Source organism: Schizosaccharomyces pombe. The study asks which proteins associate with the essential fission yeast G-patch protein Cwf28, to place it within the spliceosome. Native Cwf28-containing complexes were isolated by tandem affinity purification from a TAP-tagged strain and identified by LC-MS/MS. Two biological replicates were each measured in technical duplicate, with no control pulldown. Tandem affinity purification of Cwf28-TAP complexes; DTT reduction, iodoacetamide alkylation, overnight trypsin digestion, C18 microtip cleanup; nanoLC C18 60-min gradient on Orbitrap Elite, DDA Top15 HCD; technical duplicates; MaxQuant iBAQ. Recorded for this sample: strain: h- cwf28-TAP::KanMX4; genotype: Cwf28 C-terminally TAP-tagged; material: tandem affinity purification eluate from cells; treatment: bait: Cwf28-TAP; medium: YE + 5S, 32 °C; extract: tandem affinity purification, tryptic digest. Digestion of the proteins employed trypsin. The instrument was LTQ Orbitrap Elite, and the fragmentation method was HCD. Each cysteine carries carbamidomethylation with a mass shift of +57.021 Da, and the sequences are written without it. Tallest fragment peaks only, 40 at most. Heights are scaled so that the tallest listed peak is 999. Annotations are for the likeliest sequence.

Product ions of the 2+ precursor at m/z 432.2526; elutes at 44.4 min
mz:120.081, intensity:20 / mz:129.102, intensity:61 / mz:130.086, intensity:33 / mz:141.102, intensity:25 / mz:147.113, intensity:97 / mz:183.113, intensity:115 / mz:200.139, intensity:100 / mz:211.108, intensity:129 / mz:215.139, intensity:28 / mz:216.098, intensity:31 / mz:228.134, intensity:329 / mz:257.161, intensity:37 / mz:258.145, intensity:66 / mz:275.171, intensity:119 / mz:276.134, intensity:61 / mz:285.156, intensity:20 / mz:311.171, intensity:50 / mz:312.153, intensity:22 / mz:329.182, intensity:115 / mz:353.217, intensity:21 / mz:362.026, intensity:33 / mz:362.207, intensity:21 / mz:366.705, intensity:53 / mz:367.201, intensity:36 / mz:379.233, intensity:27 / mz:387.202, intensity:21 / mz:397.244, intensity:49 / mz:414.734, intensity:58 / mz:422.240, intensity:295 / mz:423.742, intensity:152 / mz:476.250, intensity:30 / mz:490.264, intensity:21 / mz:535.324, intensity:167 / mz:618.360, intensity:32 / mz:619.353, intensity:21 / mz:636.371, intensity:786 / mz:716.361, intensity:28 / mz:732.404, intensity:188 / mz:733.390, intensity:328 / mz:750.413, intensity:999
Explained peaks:
imm F: 120.081
y1-H2O: 129.102
y1-NH3: 130.086
y1: 147.113
a2: 200.139
b2-NH3: 211.108
int(TL): 215.139
int(NT): 216.098
b2: 228.134
y2-H2O: 257.161
y2-NH3: 258.145
y2: 275.171
int(FQ): 276.134
b3-H2O: 311.171
b3-NH3: 312.153
b3: 329.182
int(TLF): 362.207
y6-H2O++: 366.705
y6-NH3++: 367.201
y3: 422.240
precursor-NH3++: 423.742
int(NTLF): 476.250
int(TLFQ): 490.264
y4: 535.324
y5-H2O: 618.360
y5: 636.371
y6-H2O: 732.404
y6-NH3: 733.390
y6: 750.413
Candidate: INTLFQK
Probability correct: 0.99
Competing matches: -
Mass error: -0.7 ppm | Matched intensity: 91% | Bonds covered: 6 of 6 | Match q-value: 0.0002